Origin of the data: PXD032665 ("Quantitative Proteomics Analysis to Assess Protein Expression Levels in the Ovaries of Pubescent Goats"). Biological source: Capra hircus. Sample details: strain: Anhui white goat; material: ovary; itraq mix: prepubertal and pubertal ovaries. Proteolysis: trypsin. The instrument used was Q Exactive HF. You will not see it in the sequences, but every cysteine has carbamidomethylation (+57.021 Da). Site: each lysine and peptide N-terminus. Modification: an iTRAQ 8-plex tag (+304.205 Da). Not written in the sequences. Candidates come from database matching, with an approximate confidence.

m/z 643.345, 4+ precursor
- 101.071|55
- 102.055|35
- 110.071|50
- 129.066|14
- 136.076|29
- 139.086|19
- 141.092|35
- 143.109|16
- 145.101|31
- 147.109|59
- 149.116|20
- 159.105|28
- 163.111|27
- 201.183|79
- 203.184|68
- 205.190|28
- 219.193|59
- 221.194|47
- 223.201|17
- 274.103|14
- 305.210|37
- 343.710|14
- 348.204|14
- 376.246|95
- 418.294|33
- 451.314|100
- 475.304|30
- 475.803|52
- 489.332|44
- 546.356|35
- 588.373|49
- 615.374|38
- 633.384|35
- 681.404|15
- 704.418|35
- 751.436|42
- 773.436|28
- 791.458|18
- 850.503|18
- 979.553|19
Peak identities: y1 451.31, y2 588.37, y3 751.44, y4 850.50, y5 979.55, b1 376.25, b2 489.33, b3 546.36, b4 633.38, b5 704.42, b6 791.46, b4-H2O 615.37, b6-H2O 773.44, internal GA 129.07, internal SEG 274.10, Imm-Q 101.07, Imm-E 102.06, Imm-H 110.07, Imm-Y 136.08, tag ion 305.21
Rank 1: AIGSASEGAQSSLQEVYHK
Confidence: near certain
Runners-up: -
Theoretical neutral mass: 2569.3598 Da
Bond coverage: 11 of 18
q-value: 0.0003
Source protein: Proteasome subunit alpha type (PSMA5, A0A452DZK5)
Location: 169-187
Organism: Capra hircus
Neutral mass: 2569.351 Da